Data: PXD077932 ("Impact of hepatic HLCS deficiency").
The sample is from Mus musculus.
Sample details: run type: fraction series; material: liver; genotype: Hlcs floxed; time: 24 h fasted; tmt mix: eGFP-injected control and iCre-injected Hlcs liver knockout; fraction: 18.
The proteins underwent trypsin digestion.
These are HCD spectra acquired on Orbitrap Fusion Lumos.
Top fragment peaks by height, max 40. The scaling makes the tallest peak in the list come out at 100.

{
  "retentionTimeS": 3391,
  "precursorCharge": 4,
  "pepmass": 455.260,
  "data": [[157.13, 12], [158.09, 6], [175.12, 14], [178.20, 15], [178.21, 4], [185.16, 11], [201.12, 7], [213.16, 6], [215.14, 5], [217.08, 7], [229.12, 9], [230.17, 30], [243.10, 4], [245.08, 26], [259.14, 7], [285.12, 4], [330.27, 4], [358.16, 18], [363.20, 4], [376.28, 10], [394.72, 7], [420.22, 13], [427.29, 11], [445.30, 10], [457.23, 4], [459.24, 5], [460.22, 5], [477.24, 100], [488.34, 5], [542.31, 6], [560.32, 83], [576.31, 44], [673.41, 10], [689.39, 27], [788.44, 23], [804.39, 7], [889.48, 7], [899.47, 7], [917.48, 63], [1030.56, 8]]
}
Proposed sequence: K[TMT6plex]SDIDEIVLVGGSTR - probable; else [TMT6plex]-KSDIDEIVLVGGSTR - outside chance
The site of the modification is ambiguous.
Modifications: a TMT 6/10/11-plex tag on K1; Formula: C75[13C]4H137N20[15N]O27; Backbone bonds with an ion: 12 of 14; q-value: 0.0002; Species: Mus musculus
Assigned peaks under the best match:
  158.09 y1-NH3
  175.12 y1
  185.16 int(IV-CO)
  201.12 int(DI-CO)
  213.16 int(IV)
  217.08 int(DE-CO)
  229.12 int(DI)
  230.17 cleaved tag
  245.08 int(DE)
  259.14 y2-NH3
  330.27 a1
  358.16 int(IDE)
  363.20 y3
  394.72 b5²⁺
  420.22 y4
  427.29 b2-H2O
  445.30 b2
  457.23 int(DEIV)
  459.24 b6²⁺
  460.22 y5-NH3
  477.24 y5
  542.31 b3-H2O
  560.32 b3
  576.31 y6
  673.41 b4
  689.39 y7
  788.44 b5
  889.48 a6
  899.47 b6-H2O
  917.48 b6
  1030.56 b7